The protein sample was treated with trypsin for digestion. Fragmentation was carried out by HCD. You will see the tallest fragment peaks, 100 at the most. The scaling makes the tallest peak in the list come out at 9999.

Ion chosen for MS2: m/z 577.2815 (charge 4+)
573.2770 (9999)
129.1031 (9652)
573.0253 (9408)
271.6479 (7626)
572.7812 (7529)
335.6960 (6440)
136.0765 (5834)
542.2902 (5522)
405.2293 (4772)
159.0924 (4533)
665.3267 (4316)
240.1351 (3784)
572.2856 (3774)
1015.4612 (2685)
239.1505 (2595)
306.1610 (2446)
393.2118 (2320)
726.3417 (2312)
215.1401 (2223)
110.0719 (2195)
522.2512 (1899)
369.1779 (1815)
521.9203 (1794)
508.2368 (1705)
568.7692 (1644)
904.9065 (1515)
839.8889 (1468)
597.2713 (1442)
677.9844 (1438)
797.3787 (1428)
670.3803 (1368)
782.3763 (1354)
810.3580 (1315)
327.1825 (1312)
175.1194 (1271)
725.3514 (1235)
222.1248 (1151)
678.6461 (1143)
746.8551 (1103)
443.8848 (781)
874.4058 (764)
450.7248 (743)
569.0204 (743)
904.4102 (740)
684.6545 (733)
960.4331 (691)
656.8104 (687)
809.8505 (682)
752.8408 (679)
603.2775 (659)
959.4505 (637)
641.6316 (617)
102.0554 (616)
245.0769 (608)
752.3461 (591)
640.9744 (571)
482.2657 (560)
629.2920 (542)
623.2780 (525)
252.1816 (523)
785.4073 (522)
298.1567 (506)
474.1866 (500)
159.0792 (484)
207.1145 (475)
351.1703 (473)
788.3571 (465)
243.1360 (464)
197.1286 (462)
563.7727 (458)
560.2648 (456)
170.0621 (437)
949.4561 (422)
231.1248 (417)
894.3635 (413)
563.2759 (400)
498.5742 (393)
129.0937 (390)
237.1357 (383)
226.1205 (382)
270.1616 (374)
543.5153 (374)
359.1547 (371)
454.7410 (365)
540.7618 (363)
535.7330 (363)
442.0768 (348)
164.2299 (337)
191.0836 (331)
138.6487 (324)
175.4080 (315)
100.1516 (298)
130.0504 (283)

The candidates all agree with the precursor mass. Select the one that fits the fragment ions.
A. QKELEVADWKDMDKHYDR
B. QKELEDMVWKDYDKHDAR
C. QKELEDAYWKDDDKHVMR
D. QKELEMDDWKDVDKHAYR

It's C: QKELEDAYWKDDDKHVMR. Match counts for b and y ions: 6 for A, 9 for B, 23 for C and 8 for D.

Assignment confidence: very strong
Peak labels:
y1	175.1194
y2	306.1610
y3	405.2293
y4	542.2902
y4^2	271.6479
y5	670.3803
y5^2	335.6960
y6	785.4073
y6^2	393.2118
y7^2	450.7248
y8	1015.4612
y8^2	508.2368
y9^2	572.2856
y10^2	665.3267
y10^3	443.8848
y11^2	746.8551
y12^2	782.3763
y12^3	521.9203
y13^2	839.8889
y13^3	560.2648
y14^2	904.4102
y14^3	603.2775
y15^3	640.9744
y5-NH3^2	327.1825
y9-H2O^2	563.2759
y9-NH3^2	563.7727
y10-NH3^2	656.8104
b2-H2O	239.1505
b2-NH3	240.1351
b3-NH3	369.1779
b4-NH3	482.2657
b6-H2O	725.3514
b6-NH3	726.3417
b7-NH3	797.3787
b8-H2O	959.4505
b8-NH3	960.4331
b12-H2O^2	752.3461
b12-NH3^2	752.8408
b13-H2O^2	809.8505
b13-NH3^2	810.3580
b14-NH3^2	874.4058
precursor-H2O^4	572.7812
precursor-NH3^4	573.0253
int. EL-CO	215.1401
int. HV	237.1357
int. EL	243.1360
int. ED	245.0769
int. KDD	359.1547
int. KDDD	474.1866
immonium E	102.0554
immonium H	110.0719
immonium Y	136.0765
immonium W	159.0924
y12^3+i	522.2512
precursor-NH3^4+i	573.2770
y14^2+i	904.9065